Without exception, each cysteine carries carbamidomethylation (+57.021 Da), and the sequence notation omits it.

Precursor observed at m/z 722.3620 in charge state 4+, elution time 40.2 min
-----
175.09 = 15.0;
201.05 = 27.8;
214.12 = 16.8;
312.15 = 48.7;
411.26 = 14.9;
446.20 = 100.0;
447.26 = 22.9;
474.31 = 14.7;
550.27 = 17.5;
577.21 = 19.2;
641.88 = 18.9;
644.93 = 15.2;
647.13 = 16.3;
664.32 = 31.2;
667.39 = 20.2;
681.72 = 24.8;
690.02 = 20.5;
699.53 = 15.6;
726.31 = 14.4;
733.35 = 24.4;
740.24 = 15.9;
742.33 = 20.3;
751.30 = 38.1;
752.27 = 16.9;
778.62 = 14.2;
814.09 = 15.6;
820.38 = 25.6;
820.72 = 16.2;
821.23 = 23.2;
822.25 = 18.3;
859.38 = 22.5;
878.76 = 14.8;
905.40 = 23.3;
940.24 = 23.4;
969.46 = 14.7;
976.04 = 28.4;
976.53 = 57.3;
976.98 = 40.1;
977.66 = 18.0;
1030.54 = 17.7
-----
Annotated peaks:
175.09	y1 +R
446.20	y4 +PSS
577.21	y5 +M
664.32	y6 +S
751.30	y7 +S
214.12	b3 +AAA
820.38	b16++
976.04	b19++ +PVD
814.09	b24+++
733.35	y7-H2O
447.26	y4 isotope
752.27	y7 isotope
Candidate sequences:
* AAAEEPRGGLKIESETPVDLASSMPSSR at M+1 (low, 40%)
* none of these (low, 60%)
Neutral mass: 2885.419 Da (M+1 peak)

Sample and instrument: Source species: Homo sapiens. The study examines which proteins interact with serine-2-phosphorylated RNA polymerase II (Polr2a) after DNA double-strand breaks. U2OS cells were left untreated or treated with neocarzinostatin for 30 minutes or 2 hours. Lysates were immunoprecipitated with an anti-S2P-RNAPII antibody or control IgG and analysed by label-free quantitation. Recorded for this sample: strain: U2OS; material: cell lysate immunoprecipitate; treatment: untreated control; antibody: control IgG; extract: immunoprecipitation, on-bead digestion. Cleaved with trypsin. Spectra were acquired by HCD fragmentation; the instrument was Orbitrap Fusion Lumos. Fragment m/z values are accurate only to about 0.5.